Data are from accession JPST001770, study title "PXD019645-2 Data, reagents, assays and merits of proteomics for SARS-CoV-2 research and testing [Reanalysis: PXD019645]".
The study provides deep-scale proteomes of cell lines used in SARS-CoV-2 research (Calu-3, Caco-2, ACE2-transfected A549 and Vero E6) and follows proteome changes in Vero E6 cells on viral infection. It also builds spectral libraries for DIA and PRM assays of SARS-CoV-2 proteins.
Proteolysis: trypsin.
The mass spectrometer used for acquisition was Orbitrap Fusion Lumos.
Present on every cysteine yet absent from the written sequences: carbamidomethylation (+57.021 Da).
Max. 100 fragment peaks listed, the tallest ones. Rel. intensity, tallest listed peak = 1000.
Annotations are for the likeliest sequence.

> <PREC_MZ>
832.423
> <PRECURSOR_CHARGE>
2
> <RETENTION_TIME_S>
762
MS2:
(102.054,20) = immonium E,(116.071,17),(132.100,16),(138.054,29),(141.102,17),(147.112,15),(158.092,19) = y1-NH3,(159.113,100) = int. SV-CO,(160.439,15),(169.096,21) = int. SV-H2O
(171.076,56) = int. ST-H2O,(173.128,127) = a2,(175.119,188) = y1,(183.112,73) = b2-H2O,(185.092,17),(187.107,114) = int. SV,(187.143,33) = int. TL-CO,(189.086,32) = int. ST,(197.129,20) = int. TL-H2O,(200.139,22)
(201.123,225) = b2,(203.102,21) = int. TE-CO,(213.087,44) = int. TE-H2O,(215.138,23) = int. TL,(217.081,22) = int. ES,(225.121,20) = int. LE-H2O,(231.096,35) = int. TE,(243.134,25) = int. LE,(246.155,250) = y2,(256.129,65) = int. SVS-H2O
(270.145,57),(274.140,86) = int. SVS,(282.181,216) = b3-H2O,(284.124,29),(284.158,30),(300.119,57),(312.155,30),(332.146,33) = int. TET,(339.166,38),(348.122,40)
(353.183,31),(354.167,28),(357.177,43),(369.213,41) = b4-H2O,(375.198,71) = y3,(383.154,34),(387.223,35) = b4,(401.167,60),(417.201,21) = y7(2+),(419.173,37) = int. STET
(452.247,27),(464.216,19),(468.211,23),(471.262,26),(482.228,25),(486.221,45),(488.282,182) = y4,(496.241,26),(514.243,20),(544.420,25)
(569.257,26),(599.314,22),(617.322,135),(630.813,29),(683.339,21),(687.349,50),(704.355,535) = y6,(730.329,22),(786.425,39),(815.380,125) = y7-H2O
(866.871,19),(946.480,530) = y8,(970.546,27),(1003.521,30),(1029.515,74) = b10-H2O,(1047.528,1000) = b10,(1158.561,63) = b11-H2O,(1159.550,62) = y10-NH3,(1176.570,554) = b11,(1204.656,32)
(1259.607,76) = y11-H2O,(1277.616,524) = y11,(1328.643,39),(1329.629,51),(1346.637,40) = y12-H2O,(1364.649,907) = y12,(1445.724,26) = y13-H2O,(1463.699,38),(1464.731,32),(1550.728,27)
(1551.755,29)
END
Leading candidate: LSVSTETLESELEAR (firm, 99%)
Calculated monoisotopic mass: 1662.8312 Da
Explained intensity: 82%
Cleavages seen: 11 of 14
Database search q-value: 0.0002
Precursor neutral mass: 1662.831 Da
Order taken from the database: L1-S2, T5-T7